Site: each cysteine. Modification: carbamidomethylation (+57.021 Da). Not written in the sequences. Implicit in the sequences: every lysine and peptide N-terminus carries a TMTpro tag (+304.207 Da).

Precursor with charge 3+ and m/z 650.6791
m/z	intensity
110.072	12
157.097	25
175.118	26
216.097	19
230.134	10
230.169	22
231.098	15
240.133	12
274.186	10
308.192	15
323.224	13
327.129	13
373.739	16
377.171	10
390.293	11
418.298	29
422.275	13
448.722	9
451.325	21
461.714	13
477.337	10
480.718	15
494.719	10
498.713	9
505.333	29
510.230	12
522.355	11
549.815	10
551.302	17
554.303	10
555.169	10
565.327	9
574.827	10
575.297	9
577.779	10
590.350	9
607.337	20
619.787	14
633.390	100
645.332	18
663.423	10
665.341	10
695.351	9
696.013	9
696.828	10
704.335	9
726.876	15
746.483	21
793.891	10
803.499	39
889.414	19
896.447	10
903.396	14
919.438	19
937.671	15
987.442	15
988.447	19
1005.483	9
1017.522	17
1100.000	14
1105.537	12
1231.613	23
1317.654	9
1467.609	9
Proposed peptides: {"LSQIGVENTEENR(+0.98)R": "90%", "LSQIGVENTEEN(+0.98)RR": "5%"}
Mods: citrullination on R13
Mass error: +0.8 ppm
Share of listed intensity explained: 30%
Backbone bonds with an ion: 9 of 13
Taxon: Homo sapiens
Precursor neutral mass: 1949.015 Da
Stretches of unproven order: V6-E7, N8-T9, E11-R13
Fragment matches (first sequence): y1 (175.118), b1 (418.298), a2 (477.337), b2 (505.333), y4 (575.297), b3 (633.390), y5 (704.335), b4 (746.483), b5 (803.499), y7 (919.438), y11 (1317.654)

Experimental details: The sample material stems from Homo sapiens. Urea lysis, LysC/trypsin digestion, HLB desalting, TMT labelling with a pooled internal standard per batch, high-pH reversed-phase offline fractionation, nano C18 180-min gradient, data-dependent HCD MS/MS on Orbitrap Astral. The sample: run type: fraction series; material: spinal cord tissue; extract: high-pH reversed-phase peptide fraction; fraction: 60. Digestion: trypsin. Instrument and fragmentation method: Orbitrap Astral, HCD.